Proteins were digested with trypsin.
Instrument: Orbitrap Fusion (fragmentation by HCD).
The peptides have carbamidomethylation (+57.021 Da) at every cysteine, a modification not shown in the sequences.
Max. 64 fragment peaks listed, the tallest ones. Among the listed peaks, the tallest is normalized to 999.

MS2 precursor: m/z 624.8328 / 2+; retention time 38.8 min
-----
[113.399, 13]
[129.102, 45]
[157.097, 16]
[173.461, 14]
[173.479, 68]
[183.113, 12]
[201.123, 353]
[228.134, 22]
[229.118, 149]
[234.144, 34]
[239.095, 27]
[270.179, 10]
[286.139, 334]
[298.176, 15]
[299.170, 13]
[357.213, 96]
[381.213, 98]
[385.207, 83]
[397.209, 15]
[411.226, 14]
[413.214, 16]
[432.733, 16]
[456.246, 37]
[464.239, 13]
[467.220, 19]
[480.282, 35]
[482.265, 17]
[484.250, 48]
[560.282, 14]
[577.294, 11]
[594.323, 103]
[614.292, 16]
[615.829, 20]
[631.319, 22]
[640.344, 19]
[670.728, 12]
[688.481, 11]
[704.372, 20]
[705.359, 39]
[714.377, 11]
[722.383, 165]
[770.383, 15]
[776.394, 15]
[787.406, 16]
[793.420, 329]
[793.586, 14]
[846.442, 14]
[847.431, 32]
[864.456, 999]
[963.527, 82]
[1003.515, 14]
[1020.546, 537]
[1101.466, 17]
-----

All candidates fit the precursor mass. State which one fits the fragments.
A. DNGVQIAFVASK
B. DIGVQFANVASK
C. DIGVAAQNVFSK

Option: C; peptide: DIGVAAQNVFSK. Matched ions (b and y): 1 for A, 9 for B and 16 for C.

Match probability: 99%
Fragment ions: y2 at 234.144; y3 at 381.213; y4 at 480.282; y5 at 594.323; y6 at 722.383; y7 at 793.420; y7++ at 397.209; y8 at 864.456; y8++ at 432.733; y9 at 963.527; y9++ at 482.265; y10 at 1020.546; b2 at 229.118; b3 at 286.139; b4 at 385.207; b5 at 456.246; y1-H2O at 129.102; y5-NH3 at 577.294; y6-H2O at 704.372; y6-NH3 at 705.359; y7-NH3 at 776.394; y8-H2O at 846.442; y8-NH3 at 847.431; y10-NH3 at 1003.515; a2 at 201.123; a4 at 357.213; parent-H2O++ at 615.829; GV internal at 157.097; GVA internal at 228.134; IGV internal at 270.179; GVAA internal at 299.170; AQNV internal at 413.214